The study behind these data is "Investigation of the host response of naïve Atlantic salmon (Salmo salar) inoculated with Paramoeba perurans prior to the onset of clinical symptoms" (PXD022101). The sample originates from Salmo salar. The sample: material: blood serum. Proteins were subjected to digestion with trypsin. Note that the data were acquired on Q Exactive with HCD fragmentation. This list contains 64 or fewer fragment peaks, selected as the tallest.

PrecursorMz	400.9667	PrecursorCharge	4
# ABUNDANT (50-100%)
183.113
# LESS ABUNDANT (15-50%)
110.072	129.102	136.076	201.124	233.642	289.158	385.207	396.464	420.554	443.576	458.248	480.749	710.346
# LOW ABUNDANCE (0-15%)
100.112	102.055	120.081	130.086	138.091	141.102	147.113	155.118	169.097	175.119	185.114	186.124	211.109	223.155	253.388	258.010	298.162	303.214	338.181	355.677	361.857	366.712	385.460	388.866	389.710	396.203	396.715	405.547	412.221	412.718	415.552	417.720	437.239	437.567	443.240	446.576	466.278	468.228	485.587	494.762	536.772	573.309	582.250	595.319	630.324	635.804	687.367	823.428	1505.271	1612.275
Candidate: EVLNK(cam)HIDEYRK, probability 0.85
Mods: carbamidomethylation on K5 | Order not shown by the fragments: E1-V2
Explained peaks:
m/z 396.464: p-H2O++++
m/z 110.072: Imm-H
m/z 201.124: a2
m/z 129.102: y1-H2O
m/z 289.158: y4-H2O++
m/z 710.346: y5
m/z 136.076: Imm-Y
m/z 458.248: y10+++
m/z 480.749: y7++
m/z 420.554: y9+++
m/z 233.642: y3++
m/z 494.762: b8-H2O++
m/z 630.324: y9++
m/z 130.086: y1-NH3
m/z 466.278: y3
m/z 147.113: y1
m/z 595.319: y4
m/z 102.055: a1
m/z 823.428: y6
m/z 396.715: p-NH3++++
m/z 298.162: y4++
m/z 211.109: b2-H2O
m/z 485.587: b11+++
m/z 389.710: b6++
m/z 303.214: y2
m/z 412.221: y6++
m/z 573.309: y8++
m/z 355.677: y5++